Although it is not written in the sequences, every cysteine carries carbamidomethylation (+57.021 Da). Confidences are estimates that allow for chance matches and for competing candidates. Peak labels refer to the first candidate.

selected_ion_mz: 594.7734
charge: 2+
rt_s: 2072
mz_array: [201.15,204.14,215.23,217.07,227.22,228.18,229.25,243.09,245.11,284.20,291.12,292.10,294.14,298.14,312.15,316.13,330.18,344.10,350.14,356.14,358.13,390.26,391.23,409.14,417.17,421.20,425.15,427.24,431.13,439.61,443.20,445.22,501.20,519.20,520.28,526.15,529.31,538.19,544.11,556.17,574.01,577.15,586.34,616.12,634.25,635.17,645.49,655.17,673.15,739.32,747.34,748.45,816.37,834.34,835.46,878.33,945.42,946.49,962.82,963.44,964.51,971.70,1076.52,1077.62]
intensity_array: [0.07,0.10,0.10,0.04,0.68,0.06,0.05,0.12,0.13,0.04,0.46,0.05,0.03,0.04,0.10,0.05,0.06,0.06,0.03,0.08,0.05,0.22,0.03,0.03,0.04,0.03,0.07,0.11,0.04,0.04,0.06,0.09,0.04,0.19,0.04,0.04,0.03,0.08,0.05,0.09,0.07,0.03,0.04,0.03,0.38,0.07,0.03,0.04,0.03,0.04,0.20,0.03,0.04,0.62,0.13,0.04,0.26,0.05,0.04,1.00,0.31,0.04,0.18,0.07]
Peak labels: {"y2 +GK": 204.14, "y5 +AAP": 443.20, "b2 +ED": 245.11, "b3 +A": 316.13, "y3-NH3": 284.20, "b2-H2O": 227.22, "b3-H2O": 298.14, "a2": 217.07}
Best hit: EDAAEETAAPGK
Confidence: 0.90
Chemical formula: C48H77N13O22
Calculated monoisotopic mass: 1187.5306 Da
Precursor error: +1.4 ppm
Backbone bonds with an ion: 4 of 11
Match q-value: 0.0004
Protein match: PTS system glucose-specific EIICBA component (ptsG, P20166)
Location: 423-434
Observed mass: 1187.532 Da
Order not fixed by the main ion series: E1-D2, A4-T7, A8-P10, G11-K12

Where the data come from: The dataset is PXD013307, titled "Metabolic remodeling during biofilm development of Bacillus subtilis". Organism(s): Bacillus subtilis subsp. subtilis NCIB 3610 = ATCC 6051 = DSM 10. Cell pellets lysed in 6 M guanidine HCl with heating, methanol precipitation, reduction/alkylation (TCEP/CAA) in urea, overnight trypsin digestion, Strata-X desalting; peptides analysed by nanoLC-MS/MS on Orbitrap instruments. Experimental condition: strain: NCIB 3610; material: pellicle biofilm cells; time: 32 h. Enzyme: trypsin. Fragmentation | HCD. Fragment tolerance: 0.5 m/z.